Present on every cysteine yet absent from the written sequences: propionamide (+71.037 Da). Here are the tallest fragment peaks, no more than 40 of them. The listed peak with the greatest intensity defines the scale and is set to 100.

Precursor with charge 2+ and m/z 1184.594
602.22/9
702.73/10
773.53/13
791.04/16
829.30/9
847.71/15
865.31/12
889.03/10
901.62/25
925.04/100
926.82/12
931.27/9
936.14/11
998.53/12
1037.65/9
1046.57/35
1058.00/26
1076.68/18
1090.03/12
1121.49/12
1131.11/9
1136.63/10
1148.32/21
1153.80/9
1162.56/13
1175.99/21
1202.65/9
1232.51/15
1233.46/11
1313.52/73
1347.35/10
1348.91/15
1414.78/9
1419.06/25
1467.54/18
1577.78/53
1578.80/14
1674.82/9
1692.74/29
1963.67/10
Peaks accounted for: y8 (901.62), y12 (1313.52), y13 +T (1414.78), y14 +Y (1577.78), y15 +D (1692.74), y17(2+) +GV (925.04), y18 +D (1963.67), y20(2+) +GA (1046.57), b8 (791.04), b14 (1467.54), y9-18 (998.53), y15-18 (1674.82), b9-18 (936.14), y20-18(2+) or b10-18 (1037.65), y14 13C (1578.80)
Putative peptide: IYGADGVDYTPEADAEIARLTK (confidence 0.90)
Mods: none | Intensity explained: 56% | Cleavages seen: 8 of 21 | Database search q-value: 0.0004 | Protein: Formate--tetrahydrofolate ligase (fhs, A0A4P9C900) | Taxon: Eubacterium maltosivorans | Measured neutral mass: 2367.173 Da | Order taken from the database: I1-Y2, G3-A4, G6-V7, P11-D14, A15-K22

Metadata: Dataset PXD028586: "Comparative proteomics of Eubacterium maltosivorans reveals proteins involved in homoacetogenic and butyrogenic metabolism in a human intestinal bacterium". Derived from Eubacterium maltosivorans. Sample conditions: material: cells; time: late exponential phase. The sample was digested using trypsin. Instrument used: LTQ Orbitrap. Fragmentation used: CID. Fragments were measured at unit resolution, so match them within 0.5 m/z.